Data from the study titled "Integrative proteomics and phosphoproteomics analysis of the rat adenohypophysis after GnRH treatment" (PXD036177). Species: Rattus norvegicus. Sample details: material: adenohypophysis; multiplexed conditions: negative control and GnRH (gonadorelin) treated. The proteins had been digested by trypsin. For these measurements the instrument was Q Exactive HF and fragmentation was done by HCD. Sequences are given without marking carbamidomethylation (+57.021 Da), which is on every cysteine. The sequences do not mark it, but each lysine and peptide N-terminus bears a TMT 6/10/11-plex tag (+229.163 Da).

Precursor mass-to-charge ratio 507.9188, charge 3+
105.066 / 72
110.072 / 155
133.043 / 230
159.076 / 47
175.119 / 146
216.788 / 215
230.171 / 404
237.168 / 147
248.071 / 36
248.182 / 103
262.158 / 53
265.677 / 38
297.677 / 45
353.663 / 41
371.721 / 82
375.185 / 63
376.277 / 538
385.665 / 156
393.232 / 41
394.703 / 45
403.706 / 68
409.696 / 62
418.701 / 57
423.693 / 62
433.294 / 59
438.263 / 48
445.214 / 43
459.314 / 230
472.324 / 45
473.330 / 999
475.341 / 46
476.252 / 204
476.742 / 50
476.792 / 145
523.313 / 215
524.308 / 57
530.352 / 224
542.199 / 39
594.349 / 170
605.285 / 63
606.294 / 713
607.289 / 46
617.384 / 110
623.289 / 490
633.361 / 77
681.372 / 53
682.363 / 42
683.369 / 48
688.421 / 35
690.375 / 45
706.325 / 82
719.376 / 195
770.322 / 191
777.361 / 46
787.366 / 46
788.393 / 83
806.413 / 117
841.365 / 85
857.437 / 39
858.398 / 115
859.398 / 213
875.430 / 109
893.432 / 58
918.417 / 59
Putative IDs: {"YDDM(+15.99)ASAM(+15.99)K": 0.99}
Elemental formula: C58[13C]8H106N12[15N]2O22S2
Calculated monoisotopic mass: 1520.7257 Da
Matched intensity: 36%
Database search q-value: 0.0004
Residues whose order the peaks leave open: none
Peak identities:
230.171: tag ion
262.158: y2 2+
265.677: y3-CH4SO 2+
297.677: y3 2+
376.277: y1
393.232: b1
459.314: y2-CH4SO
523.313: y2
530.352: y3-CH4SO
594.349: y3
605.285: b3-H2O
617.384: y4-CH4SO
623.289: b3
681.372: y4
688.421: y5-CH4SO
706.325: b4-CH4SO
770.322: b4
777.361: b5-CH4SO
841.365: b5